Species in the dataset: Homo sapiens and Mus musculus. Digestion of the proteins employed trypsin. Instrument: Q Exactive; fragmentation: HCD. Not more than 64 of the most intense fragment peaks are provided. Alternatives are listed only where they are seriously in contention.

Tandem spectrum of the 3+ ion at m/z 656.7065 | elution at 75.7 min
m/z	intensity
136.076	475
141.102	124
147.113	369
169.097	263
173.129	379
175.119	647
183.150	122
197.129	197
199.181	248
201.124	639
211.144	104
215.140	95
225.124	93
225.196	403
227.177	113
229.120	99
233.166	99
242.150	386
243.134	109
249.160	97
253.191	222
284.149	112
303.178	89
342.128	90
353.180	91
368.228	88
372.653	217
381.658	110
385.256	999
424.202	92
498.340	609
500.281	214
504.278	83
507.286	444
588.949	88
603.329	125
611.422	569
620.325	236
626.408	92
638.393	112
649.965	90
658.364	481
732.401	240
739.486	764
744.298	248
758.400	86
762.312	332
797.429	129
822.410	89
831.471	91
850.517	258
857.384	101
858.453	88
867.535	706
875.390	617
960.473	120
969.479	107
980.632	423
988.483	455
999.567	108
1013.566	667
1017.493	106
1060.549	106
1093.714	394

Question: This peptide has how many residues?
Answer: The peptide is 16 residues long.

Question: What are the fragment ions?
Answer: y1+ +R 175.119, y3+ +PL 385.256, y4+ +L 498.340, y5+ +L 611.422, y6+ +Q 739.486, y7+ +Q 867.535, y8+ +L 980.632, y9+ +I 1093.714, b6+ 762.312, b6++ 381.658, b7+ +I 875.390, b8+ +I 988.483, y3-NH3+ 368.228, y7-NH3+ 850.517, y14-H2O++ 831.471, b6-H2O+ 744.298, b6-H2O++ 372.653, b7-H2O+ 857.384, int. LP-CO 183.150, int. TI-H2O 197.129, int. II-CO 199.181, int. LP 211.144, int. TI 215.140, int. II 227.177, int. LQ 242.150

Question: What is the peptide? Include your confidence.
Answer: {"C[Carbamidomethyl]KEENTIILQQLLPLR": "high"}